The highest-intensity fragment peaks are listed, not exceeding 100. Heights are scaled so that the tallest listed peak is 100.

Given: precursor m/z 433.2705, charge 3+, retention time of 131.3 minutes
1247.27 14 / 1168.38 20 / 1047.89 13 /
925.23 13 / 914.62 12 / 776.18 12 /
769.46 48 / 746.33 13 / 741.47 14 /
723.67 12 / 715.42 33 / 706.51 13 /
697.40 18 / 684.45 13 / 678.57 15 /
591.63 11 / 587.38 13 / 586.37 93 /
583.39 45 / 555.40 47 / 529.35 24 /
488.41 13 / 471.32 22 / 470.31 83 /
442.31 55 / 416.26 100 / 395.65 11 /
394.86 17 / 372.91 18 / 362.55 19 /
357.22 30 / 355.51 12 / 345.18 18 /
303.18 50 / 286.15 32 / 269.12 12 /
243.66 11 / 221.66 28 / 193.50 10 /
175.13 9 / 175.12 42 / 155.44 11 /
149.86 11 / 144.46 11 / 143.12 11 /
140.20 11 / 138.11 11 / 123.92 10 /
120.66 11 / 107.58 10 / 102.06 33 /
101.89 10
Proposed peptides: {"LRSLLEGLLQR": "very high, 99%"}
Mods: none
Calculated monoisotopic mass: 1296.7878 Da
Precursor error: +1.5 ppm
Cleavages seen: 8 of 10
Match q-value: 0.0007
Protein's organism: Homo sapiens
Precursor neutral mass: 1296.790 Da
Annotated peaks:
mz,ion
102.06,imm. E
175.12,y1
286.15,y2-NH3
303.18,y2
357.22,b3
416.26,y3
442.31,a4
470.31,b4
529.35,y4
555.40,a5
583.39,b5
586.37,y5
697.40,y6-H2O
715.42,y6
769.46,b7

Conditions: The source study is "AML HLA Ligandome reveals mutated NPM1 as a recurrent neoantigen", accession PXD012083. Sample organism: Homo sapiens. The study profiles HLA class I and class II (HLA-DR) ligandomes of primary acute myeloid leukemia tumor samples and two AML cell lines to look for endogenous neoantigens from recurrent shared mutations such as NPM1. Thirteen patient PBMC samples were each measured three times with complementary acquisition methods on an Orbitrap Elite, and the cell lines were measured on a Fusion Lumos. Sample details: material: peripheral blood mononuclear cells; clinical group: acute myeloid leukemia; extract: HLA-bound peptides (immunoprecipitation). No protease step here; the peptides were measured undigested. Fragmentation type: HCD.